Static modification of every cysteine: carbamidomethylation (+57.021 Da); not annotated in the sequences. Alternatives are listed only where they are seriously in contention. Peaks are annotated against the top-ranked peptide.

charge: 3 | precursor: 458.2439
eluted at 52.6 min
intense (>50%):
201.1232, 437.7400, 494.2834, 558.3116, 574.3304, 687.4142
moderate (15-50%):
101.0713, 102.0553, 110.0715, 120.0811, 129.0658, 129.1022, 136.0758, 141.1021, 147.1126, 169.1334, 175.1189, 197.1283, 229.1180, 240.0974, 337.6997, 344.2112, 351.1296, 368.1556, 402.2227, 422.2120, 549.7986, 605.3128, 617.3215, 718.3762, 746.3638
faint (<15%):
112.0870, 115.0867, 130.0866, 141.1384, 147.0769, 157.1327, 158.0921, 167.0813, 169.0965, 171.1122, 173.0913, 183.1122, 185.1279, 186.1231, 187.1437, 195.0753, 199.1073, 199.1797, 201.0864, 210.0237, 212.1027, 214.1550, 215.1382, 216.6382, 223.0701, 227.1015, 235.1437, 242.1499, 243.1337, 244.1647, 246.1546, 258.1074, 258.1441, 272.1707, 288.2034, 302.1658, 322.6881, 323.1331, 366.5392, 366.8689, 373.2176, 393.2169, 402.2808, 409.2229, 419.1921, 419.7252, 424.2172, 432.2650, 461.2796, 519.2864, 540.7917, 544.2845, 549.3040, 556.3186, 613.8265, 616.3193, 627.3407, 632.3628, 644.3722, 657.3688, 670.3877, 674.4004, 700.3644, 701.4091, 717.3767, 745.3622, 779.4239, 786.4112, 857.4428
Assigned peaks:
- immonium Q, 101.0713
- a1, 102.0553
- immonium R-17, 112.0870
- y1-17, 158.0921
- y1, 175.1189
- y3^2, 216.6382
- b2-18, 240.0974
- b2, 258.1074
- y5^2, 337.6997
- b3-18, 368.1556
- y6-18^2, 393.2169
- y6^2, 402.2227
- y3, 432.2650
- y7^2, 437.7400
- y8^2, 494.2834
- y4-17, 544.2845
- y9-18^2, 549.3040
- y9-17^2, 549.7986
- y9^2, 558.3116
- y10-17^2, 613.8265
- y5-17, 657.3688
- y5, 674.4004
- y6-17, 786.4112
- y7-17, 857.4428
Top candidate: EQQLAEIETRR - 0.99
Error: -0.6 ppm
Bonds covered: 7 of 10
Measured neutral mass: 1371.710 Da

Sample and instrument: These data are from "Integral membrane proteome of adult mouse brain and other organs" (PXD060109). Organism of origin: Mus musculus. Experimental condition: genotype: wild type; material: intestine; extract: integral membrane fraction (carbonate-extracted); time: adult. Proteolytic enzyme: trypsin.